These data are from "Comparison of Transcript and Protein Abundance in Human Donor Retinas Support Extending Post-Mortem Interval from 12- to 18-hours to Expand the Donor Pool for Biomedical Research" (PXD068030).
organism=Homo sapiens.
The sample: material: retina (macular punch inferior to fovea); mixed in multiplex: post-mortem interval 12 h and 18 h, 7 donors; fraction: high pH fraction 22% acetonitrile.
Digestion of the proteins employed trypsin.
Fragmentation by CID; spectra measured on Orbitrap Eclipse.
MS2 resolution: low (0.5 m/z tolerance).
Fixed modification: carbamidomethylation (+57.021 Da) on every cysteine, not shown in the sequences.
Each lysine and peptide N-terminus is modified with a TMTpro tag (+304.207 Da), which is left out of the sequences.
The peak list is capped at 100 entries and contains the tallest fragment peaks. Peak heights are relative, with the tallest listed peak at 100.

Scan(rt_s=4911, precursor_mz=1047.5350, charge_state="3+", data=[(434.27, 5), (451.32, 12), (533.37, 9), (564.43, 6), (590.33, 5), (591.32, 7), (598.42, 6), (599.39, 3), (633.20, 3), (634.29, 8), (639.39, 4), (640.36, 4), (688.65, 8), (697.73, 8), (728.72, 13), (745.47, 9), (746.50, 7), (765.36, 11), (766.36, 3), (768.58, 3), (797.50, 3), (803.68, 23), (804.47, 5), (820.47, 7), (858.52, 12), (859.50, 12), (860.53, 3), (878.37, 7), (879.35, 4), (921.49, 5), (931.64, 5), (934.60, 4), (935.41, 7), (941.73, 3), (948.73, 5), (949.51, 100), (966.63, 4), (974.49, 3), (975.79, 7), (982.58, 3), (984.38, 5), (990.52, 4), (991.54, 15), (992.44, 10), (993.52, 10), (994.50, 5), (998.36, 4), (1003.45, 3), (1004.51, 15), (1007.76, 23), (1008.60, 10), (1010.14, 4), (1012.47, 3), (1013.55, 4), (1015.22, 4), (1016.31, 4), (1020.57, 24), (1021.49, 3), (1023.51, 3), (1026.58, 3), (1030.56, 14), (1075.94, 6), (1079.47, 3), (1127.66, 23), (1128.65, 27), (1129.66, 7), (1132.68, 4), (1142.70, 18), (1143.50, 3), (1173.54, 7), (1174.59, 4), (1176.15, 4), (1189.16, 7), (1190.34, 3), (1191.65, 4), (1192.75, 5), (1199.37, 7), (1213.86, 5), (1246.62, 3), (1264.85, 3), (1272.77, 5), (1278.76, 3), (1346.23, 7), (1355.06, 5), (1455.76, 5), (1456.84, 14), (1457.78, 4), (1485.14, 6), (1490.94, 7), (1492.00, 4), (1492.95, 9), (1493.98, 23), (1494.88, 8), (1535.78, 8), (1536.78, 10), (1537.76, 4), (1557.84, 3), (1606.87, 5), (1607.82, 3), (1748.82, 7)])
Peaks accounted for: {"y1": 451.32, "y2": 598.42, "y9^2": 697.73, "y3": 745.47, "b4": 765.36, "b4+i": 766.36, "y11^2": 803.68, "y4": 858.52, "b5": 878.37, "b5+i": 879.35, "b6": 991.54, "b6+i": 992.44, "b15^2": 1007.76, "y6-NH3": 1013.55, "y6": 1030.56, "y7": 1127.66, "b8": 1191.65, "y8": 1264.85, "b9": 1278.76, "b11": 1535.78, "b11+i": 1536.78}
Candidate sequences: {"EESDIISLSQEPDEHPGDIFFK": "almost certain"}
Modified residues: only the fixed ones | Calculated monoisotopic mass: 3139.5847 Da | Explained intensity: 26% | Protein's organism: Homo sapiens | Observed mass: 3139.583 Da | Residues whose order the peaks leave open: E1-D4, S7-L8, Q10-E11, P12-D13, G17-D18